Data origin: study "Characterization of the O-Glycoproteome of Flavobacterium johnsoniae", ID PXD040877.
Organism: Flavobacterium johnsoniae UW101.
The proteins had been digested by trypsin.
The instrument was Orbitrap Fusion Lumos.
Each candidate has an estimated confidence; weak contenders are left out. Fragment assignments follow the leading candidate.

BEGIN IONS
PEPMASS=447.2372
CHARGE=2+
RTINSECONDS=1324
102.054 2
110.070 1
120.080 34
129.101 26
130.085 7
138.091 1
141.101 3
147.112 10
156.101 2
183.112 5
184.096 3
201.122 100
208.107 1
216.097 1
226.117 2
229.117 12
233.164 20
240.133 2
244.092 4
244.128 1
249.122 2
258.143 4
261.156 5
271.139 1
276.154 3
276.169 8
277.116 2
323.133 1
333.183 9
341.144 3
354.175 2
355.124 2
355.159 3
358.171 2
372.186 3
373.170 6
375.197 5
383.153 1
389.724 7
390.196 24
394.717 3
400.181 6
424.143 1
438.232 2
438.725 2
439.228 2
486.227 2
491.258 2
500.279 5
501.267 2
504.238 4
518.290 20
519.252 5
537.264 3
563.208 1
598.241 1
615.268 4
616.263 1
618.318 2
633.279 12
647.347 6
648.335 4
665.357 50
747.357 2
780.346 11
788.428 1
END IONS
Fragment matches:
- a2, 201.122
- y5, 665.357
- F immonium, 120.080
- y1-H2O, 129.101
- y3, 390.196
- y4, 518.290
- b2, 229.117
- y1, 147.112
- y5^2+, 333.183
- int FK, 276.169
- y6^2+, 389.724
- y1-NH3, 130.085
- y3-NH3, 373.170
- y5-H2O, 647.347
- int FKNE, 519.252
- y4-H2O, 500.279
- int NE, 244.092
- y2-H2O, 258.143
- y5-NH3, 648.335
- y3-H2O, 372.186
- y2, 276.154
- y4-NH3, 501.267
- b3-H2O, 358.171
- b6, 747.357
- b5, 618.318
- p-NH3^2+ iso1, 439.228
- p-NH3^2+, 438.725
- E immonium, 102.054
- p-H2O^2+, 438.232
- int NE-CO, 216.097
- b4-NH3^2+, 244.128
Putative peptide: DLFKNEK (very strong, 99%)
Formula: C40H64N10O13 | Intensity explained: 75% | Bond coverage: 6 of 6 | Protein: Hypothetical lipoprotein (Fjoh_0711, A5FM19) | Position in protein: 161-167 | Precursor neutral mass: 892.460 Da
Probably mixed in: LFEENNK/2 at m/z 447.22, with b2 261.156, y3 375.197, y4 504.238, b5 633.279, y6 780.346